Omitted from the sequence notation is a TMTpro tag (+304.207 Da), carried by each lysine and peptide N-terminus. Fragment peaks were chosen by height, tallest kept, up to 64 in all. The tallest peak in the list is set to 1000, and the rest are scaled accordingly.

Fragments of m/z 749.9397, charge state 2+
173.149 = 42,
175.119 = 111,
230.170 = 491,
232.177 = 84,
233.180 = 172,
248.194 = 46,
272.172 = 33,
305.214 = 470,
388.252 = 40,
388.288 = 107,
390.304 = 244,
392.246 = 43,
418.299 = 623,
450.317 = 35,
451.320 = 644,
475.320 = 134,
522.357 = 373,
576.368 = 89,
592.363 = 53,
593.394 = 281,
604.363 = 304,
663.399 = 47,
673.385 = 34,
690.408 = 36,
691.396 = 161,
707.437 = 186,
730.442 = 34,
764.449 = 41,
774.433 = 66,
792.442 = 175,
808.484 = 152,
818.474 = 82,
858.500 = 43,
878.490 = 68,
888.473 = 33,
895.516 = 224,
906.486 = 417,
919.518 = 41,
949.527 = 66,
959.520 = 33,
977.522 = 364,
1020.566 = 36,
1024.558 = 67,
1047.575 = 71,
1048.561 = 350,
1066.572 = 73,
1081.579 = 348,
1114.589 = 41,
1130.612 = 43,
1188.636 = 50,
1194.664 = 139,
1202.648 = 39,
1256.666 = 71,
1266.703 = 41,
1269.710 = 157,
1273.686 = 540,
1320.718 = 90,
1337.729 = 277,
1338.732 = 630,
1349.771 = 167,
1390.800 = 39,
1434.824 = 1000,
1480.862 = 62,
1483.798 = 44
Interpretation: LGESTNAAK, probability 99%
Modifications: only the fixed ones
Elemental formula: C52[13C]14H113N13[15N]4O21
Share of listed intensity explained: 55%
Cleavages seen: 8 of 8
Protein match: Sideroflexin-1 (Sfxn1, Q99JR1)
Organism: Mus musculus
Observed mass: 1497.865 Da
Fragment assignments: 305.214 -> tag ion, 390.304 -> a1, 418.299 -> b1, 451.320 -> y1, 475.320 -> b2, 522.357 -> y2, 576.368 -> a3, 593.394 -> y3, 604.363 -> b3, 663.399 -> a4, 673.385 -> b4-H2O, 690.408 -> y4-NH3, 691.396 -> b4, 707.437 -> y4, 764.449 -> a5, 774.433 -> b5-H2O, 792.442 -> b5, 808.484 -> y5, 878.490 -> y6-NH3, 888.473 -> b6-H2O, 895.516 -> y6, 906.486 -> b6, 949.527 -> a7, 959.520 -> b7-H2O, 977.522 -> b7, 1020.566 -> a8, 1024.558 -> y7, 1048.561 -> b8, 1081.579 -> y8

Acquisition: Sample from Mus musculus. Sample details: strain: C57BL/6J; genotype: wild type; mixed in run: ages 6, 15, 24 and 30 months. Proteolysis: trypsin. Mass spectrometer used: Orbitrap Fusion Lumos.